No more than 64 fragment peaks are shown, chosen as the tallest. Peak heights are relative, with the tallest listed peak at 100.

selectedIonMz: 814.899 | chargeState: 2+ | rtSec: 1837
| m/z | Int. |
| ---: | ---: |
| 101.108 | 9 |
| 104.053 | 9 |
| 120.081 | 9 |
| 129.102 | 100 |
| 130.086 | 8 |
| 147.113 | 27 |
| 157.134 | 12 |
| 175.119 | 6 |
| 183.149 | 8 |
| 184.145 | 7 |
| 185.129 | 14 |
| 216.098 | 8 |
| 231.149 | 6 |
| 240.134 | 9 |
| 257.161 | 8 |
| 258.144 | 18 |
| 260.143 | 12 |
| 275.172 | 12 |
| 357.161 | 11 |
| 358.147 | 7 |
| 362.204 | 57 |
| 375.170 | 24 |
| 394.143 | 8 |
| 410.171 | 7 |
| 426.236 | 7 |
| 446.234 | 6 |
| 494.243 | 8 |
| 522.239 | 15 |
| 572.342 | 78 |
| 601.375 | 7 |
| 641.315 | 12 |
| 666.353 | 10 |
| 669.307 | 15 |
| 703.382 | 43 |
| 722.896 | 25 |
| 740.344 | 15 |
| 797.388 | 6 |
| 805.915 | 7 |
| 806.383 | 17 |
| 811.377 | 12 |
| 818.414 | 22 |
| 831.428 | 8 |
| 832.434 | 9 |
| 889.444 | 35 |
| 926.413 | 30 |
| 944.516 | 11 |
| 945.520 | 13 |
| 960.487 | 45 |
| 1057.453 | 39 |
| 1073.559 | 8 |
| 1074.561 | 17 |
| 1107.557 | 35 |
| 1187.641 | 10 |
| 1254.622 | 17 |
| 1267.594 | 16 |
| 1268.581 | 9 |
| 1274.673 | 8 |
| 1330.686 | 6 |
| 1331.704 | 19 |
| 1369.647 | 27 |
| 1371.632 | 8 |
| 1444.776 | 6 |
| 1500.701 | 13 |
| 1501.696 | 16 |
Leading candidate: KMDFFAADMPISQK
Confidence: very strong, 99%
PTMs: none; Chemical formula: C73H113N17O21S2; Intensity explained: 77%; Taxon: Methanococcus maripaludis
Ions assigned: 101.108 is a1 | 104.053 is M immonium | 120.081 is F immonium | 129.102 is y1-H2O | 130.086 is y1-NH3 | 147.113 is y1 | 216.098 is SQ internal | 257.161 is y2-H2O | 258.144 is y2-NH3 | 260.143 is b2 | 275.172 is y2 | 357.161 is b3-H2O | 358.147 is b3-NH3 | 362.204 is y3 | 375.170 is b3 | 394.143 is MDF internal | 410.171 is DFF internal | 426.236 is PISQ internal | 494.243 is a4 | 522.239 is b4 | 572.342 is y5 | 641.315 is a5 | 669.307 is b5 | 703.382 is y6 | 740.344 is b6 | 806.383 is parent-NH3^2+ | 811.377 is b7 | 818.414 is y7 | 889.444 is y8 | 926.413 is b8 | 960.487 is y9 | 1057.453 is b9 | 1107.557 is y10 | 1254.622 is y11 | 1267.594 is b11 | 1369.647 is y12 | 1500.701 is y13 | 1501.696 is y13 isotope

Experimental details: Organisms in this study: Nitratidesulfovibrio vulgaris str. Hildenborough and Methanococcus maripaludis S2. Recorded for this sample: treatment: monoculture; material: whole cells; medium: CCMA medium, anaerobic, 37 °C; time: stationary phase. Cleavage enzyme: trypsin. Fragmentation by HCD; spectra measured on Orbitrap Exploris 480.